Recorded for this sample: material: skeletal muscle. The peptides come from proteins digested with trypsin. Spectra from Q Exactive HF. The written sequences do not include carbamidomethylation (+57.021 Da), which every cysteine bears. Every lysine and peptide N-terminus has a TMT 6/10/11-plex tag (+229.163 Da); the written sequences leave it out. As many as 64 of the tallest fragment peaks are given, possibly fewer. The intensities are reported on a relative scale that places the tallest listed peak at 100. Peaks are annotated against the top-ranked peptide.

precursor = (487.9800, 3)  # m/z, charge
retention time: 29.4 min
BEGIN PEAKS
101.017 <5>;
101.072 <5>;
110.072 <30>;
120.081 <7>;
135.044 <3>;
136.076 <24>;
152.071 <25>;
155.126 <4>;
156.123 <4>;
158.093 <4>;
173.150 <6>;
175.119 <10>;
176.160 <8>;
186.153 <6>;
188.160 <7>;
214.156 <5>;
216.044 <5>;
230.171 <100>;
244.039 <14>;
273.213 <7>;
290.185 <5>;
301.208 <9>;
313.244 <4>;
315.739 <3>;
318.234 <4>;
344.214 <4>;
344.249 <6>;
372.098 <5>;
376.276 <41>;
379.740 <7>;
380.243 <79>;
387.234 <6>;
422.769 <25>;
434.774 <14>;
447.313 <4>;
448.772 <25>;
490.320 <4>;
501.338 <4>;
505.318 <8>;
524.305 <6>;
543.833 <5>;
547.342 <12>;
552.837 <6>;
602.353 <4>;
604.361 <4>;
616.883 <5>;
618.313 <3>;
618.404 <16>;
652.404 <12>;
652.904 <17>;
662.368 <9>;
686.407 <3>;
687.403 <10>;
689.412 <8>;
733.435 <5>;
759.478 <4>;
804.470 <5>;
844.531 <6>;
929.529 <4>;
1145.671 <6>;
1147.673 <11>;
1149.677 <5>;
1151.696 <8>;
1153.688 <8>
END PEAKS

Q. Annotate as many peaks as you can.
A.
- intact tag, 230.17
- y1, 376.28
- b4²⁺, 422.77
- y3, 618.40
- b1, 301.21
- y2, 505.32
- a1, 273.21
- b4, 844.53
- y5, 804.47
- b6²⁺, 543.83

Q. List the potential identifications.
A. AKDAIEK
Confidence: highly likely, 95%

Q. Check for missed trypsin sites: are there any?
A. Missed cleavage count: 1; located after K2.

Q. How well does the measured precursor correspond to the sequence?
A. Referenced to the computed m/z of 487.9796, the error is +0.7 ppm.